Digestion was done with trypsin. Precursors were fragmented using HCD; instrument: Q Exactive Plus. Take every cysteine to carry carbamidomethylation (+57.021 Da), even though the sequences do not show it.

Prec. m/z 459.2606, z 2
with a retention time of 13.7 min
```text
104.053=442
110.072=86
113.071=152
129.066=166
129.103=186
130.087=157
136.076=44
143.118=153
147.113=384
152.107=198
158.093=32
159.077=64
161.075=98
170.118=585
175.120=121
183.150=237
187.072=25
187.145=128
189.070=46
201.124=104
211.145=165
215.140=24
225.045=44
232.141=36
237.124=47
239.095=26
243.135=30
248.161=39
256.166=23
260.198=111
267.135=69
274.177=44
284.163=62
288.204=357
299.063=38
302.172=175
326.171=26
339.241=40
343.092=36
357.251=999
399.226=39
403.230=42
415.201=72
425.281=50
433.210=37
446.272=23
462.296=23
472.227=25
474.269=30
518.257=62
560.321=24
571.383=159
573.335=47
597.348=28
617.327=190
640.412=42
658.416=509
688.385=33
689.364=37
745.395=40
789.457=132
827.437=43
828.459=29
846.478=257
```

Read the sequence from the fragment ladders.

Neutral precursor mass: 916.507 Da, from m/z 459.2606 at charge 2+.

y fragments, read from the C-terminus, starting with one water and one proton (19.018):
y1 147.113: +128.095 = K
y2 260.198: +113.085 = L/I
y3 357.251: +97.053 = P
y ion 571.383: +214.132 = maybe L/I + T; order not shown
y ion 658.416: +87.033 = S
y ion 789.457: +131.041 = M
y ion 846.478: +57.021 = G
From the final y ion to the whole peptide (MH+): 71.04 = A

The steps fix AGMS(214.132 Da)PLK, where a mass stands for residues that they leave open. Leu and Ile weigh the same, so both are written L.

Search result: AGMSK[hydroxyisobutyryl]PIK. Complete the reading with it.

- K[hydroxyisobutyryl]: calculated 214.132, observed 214.132
Whole peptide: calculated 916.505 Da, measured 916.507.

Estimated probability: 90%
Explained peaks: 104.05 immonium M; 129.07 b2; 129.10 y1-H2O; 130.09 y1-NH3; 147.11 y1; 161.08 GM-CO internal; 183.15 PI-CO internal; 189.07 GM internal; 211.15 PI internal; 260.20 y2; 274.18 SK[hydroxyisobutyryl]-CO internal; 284.16 SK[hydroxyisobutyryl]-H2O internal; 302.17 SK[hydroxyisobutyryl] internal; 339.24 y3-H2O; 357.25 y3; 399.23 SK[hydroxyisobutyryl]P internal; 415.20 MSK[hydroxyisobutyryl]-H2O internal; 433.21 MSK[hydroxyisobutyryl] internal; 571.38 y4; 658.42 y5; 789.46 y6; 846.48 y7